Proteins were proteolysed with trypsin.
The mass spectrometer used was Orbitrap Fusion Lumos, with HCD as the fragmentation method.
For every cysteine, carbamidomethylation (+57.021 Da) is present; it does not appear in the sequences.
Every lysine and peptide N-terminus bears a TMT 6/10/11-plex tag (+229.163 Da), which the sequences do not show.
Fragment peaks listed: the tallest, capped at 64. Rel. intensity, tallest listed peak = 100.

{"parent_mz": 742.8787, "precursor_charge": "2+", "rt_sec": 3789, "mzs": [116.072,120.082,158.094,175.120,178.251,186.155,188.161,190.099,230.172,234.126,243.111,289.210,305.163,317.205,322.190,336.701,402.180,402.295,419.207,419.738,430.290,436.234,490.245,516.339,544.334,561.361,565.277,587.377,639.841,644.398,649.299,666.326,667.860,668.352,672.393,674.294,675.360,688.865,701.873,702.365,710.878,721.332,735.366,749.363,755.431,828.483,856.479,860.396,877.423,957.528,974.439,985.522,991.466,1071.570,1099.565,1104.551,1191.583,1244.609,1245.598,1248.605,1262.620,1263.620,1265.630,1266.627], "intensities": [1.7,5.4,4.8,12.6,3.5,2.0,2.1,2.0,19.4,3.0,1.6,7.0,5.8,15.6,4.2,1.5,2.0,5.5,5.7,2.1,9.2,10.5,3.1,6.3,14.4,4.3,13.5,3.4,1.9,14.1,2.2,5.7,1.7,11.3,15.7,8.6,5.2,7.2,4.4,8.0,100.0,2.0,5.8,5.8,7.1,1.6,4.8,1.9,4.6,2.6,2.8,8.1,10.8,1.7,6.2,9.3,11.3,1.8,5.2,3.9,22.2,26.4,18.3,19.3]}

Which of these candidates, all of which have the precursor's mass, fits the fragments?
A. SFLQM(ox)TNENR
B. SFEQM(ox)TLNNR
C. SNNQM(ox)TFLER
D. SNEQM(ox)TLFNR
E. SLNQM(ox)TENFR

Choose E, SLNQM(ox)TENFR. For the b and y ions, the match counts are 2 for A, 2 for B, 2 for C, 3 for D and 9 for E.

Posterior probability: 99%
Peak assignments: 120.082: immonium F, 158.094: y1-NH3, 175.120: y1, 230.172: intact tag, 289.210: a1, 305.163: y2-NH3, 317.205: b1, 322.190: y2, 402.295: a2, 419.207: y3-NH3, 430.290: b2, 436.234: y3, 516.339: a3, 544.334: b3, 565.277: y4, 644.398: a4, 649.299: y5-NH3, 666.326: y5, 672.393: b4, 710.878: parent-CH4SO 2+, 749.363: y6-CH4SO, 755.431: b5-CH4SO, 856.479: b6-CH4SO, 877.423: y7-CH4SO, 985.522: b7-CH4SO, 991.466: y8-CH4SO, 1099.565: b8-CH4SO, 1104.551: y9-CH4SO